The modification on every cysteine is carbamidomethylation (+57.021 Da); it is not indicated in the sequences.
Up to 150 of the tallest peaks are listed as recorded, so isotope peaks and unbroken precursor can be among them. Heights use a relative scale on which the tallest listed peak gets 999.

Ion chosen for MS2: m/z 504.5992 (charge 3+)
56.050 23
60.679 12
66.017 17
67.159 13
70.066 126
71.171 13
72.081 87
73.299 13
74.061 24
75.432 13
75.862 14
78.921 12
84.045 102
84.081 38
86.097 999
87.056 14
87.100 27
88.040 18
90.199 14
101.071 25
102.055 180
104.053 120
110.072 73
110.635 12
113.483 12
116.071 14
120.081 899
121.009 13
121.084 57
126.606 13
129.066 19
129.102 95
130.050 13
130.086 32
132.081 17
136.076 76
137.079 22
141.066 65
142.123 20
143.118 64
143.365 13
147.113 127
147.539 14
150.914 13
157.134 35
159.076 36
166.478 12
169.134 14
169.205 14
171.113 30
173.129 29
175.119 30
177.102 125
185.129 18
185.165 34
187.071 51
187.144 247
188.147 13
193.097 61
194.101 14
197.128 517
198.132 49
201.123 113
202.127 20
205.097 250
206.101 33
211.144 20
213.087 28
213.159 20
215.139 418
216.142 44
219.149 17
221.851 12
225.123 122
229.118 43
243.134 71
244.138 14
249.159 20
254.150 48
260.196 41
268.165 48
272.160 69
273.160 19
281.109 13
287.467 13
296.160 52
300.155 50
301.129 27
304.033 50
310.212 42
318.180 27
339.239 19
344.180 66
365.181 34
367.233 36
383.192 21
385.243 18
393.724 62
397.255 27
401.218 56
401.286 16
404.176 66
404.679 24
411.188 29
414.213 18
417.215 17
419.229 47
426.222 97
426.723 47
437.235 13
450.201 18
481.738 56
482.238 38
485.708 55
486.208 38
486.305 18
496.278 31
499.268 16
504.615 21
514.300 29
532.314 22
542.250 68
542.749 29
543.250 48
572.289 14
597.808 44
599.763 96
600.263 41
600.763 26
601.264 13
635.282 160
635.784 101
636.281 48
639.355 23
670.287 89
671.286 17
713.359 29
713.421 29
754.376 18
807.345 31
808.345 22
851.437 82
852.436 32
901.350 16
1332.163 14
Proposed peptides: {"FGLTIEPDNQHLK": 0.99}
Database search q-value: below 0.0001
Source protein: hydroxyacylglutathione hydrolase (CNAG_01128, J9VL99)
Residues whose order the peaks leave open: F1-G2, N9-Q10
Identified fragments: 147.113 is y1, 74.061 is y1^2, 260.196 is y2, 397.255 is y3, 639.355 is y5, 754.376 is y6, 851.437 is y7, 426.222 is y7^2, 597.808 is y10^2, 205.097 is b2, 318.180 is b3, 419.229 is b4, 532.314 is b5, 129.102 is y1-H2O, 130.086 is y1-NH3, 417.215 is y7-H2O^2, 481.738 is y8-H2O^2, 401.218 is b4-H2O, 514.300 is b5-H2O, 177.102 is a2, 143.118 is GL-CO internal, 171.113 is GL internal, 187.144 is LT-CO internal, 197.128 is LT-H2O internal, 213.087 is PD internal, 215.139 is LT internal, 225.123 is IE-H2O internal, 243.134 is IE internal, 254.150 is GLT-H2O internal, 272.160 is GLT internal, 344.180 is TIE internal, 385.243 is GLTI internal, 70.066 is Imm-P, 84.045 is Imm-E-H2O, 84.081 is Imm-K-NH3, 86.097 is Imm-L/I, 87.056 is Imm-N, 88.040 is Imm-D, 101.071 is Imm-Q, 102.055 is Imm-E, 110.072 is Imm-H, 120.081 is Imm-F, 87.100 is Imm-L/I isotope, 121.084 is Imm-F isotope, 188.147 is LT-CO internal isotope, 198.132 is LT-H2O internal isotope, 206.101 is b2 isotope, 216.142 is LT internal isotope, 244.138 is IE internal isotope, 426.723 is y7^2 isotope, 482.238 is y8-H2O^2 isotope, 852.436 is y7 isotope

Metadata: The sample under study is from Cryptococcus neoformans VNI. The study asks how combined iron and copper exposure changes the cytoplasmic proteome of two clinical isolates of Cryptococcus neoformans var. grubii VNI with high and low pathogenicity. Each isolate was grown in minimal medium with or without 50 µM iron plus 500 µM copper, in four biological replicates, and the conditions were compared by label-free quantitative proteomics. The proteins were cleaved with trypsin. The peptides were measured on Q Exactive HF.